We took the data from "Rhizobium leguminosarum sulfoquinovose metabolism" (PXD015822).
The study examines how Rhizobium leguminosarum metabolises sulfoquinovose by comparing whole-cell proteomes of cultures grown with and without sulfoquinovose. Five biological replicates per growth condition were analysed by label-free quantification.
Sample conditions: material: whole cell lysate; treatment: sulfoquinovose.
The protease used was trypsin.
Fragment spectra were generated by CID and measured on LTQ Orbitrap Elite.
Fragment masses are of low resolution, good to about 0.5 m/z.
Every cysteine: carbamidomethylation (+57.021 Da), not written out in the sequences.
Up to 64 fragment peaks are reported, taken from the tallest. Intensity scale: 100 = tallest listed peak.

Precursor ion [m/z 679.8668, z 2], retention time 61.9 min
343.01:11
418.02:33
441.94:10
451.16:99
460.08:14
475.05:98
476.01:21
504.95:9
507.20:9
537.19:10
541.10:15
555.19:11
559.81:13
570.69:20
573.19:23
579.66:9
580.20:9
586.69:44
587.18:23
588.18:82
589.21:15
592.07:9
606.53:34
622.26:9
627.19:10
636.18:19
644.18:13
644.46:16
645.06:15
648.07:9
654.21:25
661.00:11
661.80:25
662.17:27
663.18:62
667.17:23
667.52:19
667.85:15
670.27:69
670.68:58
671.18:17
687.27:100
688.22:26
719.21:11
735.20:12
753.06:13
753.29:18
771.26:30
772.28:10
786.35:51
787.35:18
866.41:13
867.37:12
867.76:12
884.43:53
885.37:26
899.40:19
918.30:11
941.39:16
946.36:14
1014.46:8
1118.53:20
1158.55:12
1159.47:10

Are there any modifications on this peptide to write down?
The answer is no.

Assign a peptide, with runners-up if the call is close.
LSSGDLVVLGGEGR
Confidence: high

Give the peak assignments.
y3-H2O at 343.01 | y4 at 418.02 | b5 at 460.08 | y5 at 475.05 | y5 iso1 at 476.01 | b6-H2O at 555.19 | b6 at 573.19 | y12 2+ at 579.66 | y6 at 588.18 | y6 iso1 at 589.21 | b7-H2O at 654.21 | prec-H2O 2+ at 670.68 | y7 at 687.27 | y7 iso1 at 688.22 | b8-H2O at 753.29 | b8 at 771.26 | b8 iso1 at 772.28 | y8 at 786.35 | y8 iso1 at 787.35 | b9-H2O at 866.41 | b9 at 884.43 | b9 iso1 at 885.37 | y9 at 899.40 | b10 at 941.39 | y10 at 1014.46 | y12 at 1158.55 | y12 iso1 at 1159.47

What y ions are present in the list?
y4, y5, y6, y7, y8, y9, y10 and y12.

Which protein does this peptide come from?
Alkylated DNA repair protein (DNA oxidative demethylase) (GGE66_005026, A0A7W9ZWD2, Rhizobium leguminosarum), residues 164 to 177 (shared; other genes: 16).

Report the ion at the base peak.
The ion y7 accounts for m/z 687.27: the last 7 residues (VLGGEGR), charge 1+.

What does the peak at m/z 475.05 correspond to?
m/z 475.05 is identified as y5, representing the last 5 residues (GGEGR), charge 1+.